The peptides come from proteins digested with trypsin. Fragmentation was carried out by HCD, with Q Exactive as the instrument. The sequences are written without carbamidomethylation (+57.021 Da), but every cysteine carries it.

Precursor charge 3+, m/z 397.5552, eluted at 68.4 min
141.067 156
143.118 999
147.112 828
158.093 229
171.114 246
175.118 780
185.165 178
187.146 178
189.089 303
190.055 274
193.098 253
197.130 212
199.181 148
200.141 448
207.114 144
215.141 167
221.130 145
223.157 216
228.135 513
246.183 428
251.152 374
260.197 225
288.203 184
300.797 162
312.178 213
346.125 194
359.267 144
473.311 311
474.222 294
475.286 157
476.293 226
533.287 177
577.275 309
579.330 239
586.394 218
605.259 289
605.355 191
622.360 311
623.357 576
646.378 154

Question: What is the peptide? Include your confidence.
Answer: KSEEMLNLVK
Reliability: very high

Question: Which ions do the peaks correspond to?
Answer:
y1: 147.112
y2: 246.183
int(SEE): 346.125
y3: 359.267
y4: 473.311
b4: 474.222
y5: 586.394
b5: 605.259

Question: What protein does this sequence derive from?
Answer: Cytochrome P450 1A2 (Cyp1a2, P04799), residues 211 to 220.

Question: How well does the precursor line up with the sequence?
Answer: That is an error of +5.1 ppm, since the calculated m/z is 397.5532.